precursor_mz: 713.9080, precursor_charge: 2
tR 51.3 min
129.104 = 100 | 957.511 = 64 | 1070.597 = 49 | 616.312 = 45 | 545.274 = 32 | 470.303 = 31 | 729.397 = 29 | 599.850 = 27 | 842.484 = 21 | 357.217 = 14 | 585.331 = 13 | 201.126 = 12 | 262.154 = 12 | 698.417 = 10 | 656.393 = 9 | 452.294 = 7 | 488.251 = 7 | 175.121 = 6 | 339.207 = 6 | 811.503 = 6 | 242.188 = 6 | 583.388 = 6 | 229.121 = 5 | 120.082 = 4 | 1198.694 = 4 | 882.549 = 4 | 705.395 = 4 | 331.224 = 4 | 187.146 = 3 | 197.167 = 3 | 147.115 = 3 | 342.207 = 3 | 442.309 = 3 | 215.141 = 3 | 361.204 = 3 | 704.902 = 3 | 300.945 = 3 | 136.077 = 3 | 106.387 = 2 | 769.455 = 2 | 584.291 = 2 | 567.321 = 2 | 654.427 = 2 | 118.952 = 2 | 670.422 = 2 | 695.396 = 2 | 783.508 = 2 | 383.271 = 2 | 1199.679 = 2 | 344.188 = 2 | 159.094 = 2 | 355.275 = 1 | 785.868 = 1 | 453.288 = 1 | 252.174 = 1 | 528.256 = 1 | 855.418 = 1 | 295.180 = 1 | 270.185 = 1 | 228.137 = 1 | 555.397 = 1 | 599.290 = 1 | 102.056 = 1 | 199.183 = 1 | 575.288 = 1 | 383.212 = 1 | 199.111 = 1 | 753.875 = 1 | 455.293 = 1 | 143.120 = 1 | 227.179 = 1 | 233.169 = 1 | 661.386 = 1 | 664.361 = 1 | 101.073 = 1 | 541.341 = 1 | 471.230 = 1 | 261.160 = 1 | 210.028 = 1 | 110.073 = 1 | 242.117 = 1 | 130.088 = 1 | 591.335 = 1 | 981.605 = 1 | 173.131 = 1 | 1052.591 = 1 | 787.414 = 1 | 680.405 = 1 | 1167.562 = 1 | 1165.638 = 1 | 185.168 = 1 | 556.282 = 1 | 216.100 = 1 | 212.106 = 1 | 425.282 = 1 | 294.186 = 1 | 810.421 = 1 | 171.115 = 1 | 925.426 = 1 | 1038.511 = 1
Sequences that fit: {"DLKIDLIAGPESR": "99%"}
Elemental formula: C62H107N17O21 | Matched intensity: 69% | Order not fixed by the main ion series: P10-E11
What each peak is: imm. E (102.056); y1 (175.121); int(LI-CO) (199.183); a2 (201.126); int(LI) (227.179); b2 (229.121); int(LK) (242.188); y2 (262.154); b3-H2O (339.207); int(IDL) (342.207); int(LKI) (355.275); b3 (357.217); a4 (442.309); b4-H2O (452.294); int(IDLI) (455.293); b4 (470.303); y4-NH3 (471.230); y4 (488.251); y5 (545.274); b5-H2O (567.321); b5 (585.331); y11-NH3^2 (591.335); y6-NH3 (599.290); y11^2 (599.850); y6 (616.312); y12^2 (656.393); a6 (670.422); b6-H2O (680.405); b6 (698.417); prec-H2O^2 (704.902); prec-NH3^2 (705.395); y7 (729.397); a7 (783.508); b7 (811.503); y8 (842.484); y9 (957.511); y10-H2O (1052.591); y10 (1070.597); y11 (1198.694)

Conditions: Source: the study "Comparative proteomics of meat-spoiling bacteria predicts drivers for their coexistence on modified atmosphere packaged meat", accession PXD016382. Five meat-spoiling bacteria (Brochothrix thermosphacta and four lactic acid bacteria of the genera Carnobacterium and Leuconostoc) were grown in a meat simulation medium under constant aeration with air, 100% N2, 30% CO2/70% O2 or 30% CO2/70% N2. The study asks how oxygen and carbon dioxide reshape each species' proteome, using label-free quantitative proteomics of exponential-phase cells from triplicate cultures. Sample conditions: material: bacterial cells; medium: meat simulation medium; time: exponential growth phase. Protease: trypsin. Measured on Q Exactive HF-X (HCD).